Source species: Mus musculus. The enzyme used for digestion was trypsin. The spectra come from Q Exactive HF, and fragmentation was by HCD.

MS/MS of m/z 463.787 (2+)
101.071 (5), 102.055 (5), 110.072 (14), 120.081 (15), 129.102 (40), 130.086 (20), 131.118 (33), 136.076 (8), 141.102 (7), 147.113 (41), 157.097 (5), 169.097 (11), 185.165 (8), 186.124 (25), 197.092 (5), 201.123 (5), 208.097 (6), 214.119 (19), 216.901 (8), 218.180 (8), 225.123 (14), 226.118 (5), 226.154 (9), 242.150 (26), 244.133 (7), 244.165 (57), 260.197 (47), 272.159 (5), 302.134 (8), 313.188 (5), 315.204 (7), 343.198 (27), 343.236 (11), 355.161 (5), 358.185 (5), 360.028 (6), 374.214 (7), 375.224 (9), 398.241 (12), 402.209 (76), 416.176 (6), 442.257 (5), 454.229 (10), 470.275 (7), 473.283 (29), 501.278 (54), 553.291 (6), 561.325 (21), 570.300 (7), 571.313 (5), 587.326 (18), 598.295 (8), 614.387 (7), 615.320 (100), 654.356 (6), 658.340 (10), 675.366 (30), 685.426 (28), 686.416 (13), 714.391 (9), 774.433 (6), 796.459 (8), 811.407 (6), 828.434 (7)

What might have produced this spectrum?
LQATAVVPK
Confidence in the match: very strong
Other possibilities: n/a

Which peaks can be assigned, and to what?
* 147.113 = y1 +K
* 244.165 = y2 +P
* 343.236 = y3 +V
* 614.387 = y6 +TAV
* 685.426 = y7 +A
* 242.150 = b2 +LQ
* 313.188 = b3 +A
* 129.102 = y1-H2O
* 130.086 = y1-NH3
* 226.154 = y2-H2O
* 796.459 = y8-NH3
* 398.241 = y8-H2O++
* 225.123 = b2-NH3
* 272.159 = TAV internal
* 343.198 = ATAV internal
* 101.071 = immonium Q
Probable second peptide in the scan: RSTGVNVNVSDLK (3+), giving y2 260.197, y3 375.224, b4 402.209, b5 501.278, y5 561.325, b6 615.320, y6 675.366, b7 714.391, y7 774.433, b8 828.434